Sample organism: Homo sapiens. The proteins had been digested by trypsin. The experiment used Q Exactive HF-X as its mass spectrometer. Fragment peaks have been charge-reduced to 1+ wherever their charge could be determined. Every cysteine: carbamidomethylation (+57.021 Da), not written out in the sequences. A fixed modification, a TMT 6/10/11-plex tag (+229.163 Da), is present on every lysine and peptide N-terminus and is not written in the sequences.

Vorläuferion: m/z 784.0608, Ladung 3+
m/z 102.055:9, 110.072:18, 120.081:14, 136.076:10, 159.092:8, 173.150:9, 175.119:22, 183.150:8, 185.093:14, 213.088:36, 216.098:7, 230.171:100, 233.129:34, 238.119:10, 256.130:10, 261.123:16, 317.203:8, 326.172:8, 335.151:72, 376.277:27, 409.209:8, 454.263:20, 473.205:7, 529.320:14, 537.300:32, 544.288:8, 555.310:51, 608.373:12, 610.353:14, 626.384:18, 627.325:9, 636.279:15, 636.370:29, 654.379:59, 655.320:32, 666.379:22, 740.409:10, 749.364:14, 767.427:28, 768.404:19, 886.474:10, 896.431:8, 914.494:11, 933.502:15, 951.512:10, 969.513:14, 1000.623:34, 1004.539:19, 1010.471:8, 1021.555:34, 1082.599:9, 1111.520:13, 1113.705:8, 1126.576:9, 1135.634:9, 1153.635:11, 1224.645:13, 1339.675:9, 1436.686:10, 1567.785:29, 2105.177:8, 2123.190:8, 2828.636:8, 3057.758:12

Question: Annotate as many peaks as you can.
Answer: tag ion (230.171); y2 (335.151); b4 (654.379); b3 (555.310); b3-H2O (537.300); b4-H2O (636.370); y1 (175.119); b2 (454.263); a4 (626.384); immonium H (110.072); y5 (636.279); immonium F (120.081); y6 (749.364); y9 (1111.520); b6 (914.494); y12 (1436.686); immonium Y (136.076); b8 (1126.576); int(PDI) (326.172); y7 (896.431); y8 (1010.471); b1 (317.203); int(PYPD) (473.205)

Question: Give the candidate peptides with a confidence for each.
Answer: SHTVPYPDITNFLSVDCR
P(correct): 99%

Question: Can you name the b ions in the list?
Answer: b1, b2, b3, b4, b6 and b8.